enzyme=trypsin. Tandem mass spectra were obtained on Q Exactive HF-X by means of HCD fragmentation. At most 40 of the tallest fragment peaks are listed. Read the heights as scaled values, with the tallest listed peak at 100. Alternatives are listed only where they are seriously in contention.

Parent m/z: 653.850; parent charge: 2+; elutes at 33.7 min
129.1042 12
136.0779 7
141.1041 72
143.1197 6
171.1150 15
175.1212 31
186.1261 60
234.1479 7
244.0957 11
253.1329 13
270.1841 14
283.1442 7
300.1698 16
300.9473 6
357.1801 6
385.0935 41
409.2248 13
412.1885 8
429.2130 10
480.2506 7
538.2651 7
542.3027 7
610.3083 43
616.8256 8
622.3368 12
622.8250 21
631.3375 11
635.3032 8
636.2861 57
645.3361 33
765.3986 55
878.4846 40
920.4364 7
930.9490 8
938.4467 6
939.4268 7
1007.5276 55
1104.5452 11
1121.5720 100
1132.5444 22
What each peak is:
175.1212,y(1)
409.2248,y(3)
538.2651,y(4)
765.3986,y(6)
878.4846,y(7)
1007.5276,y(8)
1121.5720,y(9)
186.1261,b(1)
300.1698,b(2)
429.2130,b(3)
542.3027,b(4)
1104.5452,y(9)-NH3
283.1442,b(2)-NH3
412.1885,b(3)-NH3
645.3361,precursor-NH3(2+)
244.0957,internal-NE
357.1801,internal-NEI
136.0779,imm(Y)
Suggested sequence: [+57.0215]-KNEIINEYAR, probability 0.60; K[+57.0215]NEIINEYAR, probability 0.30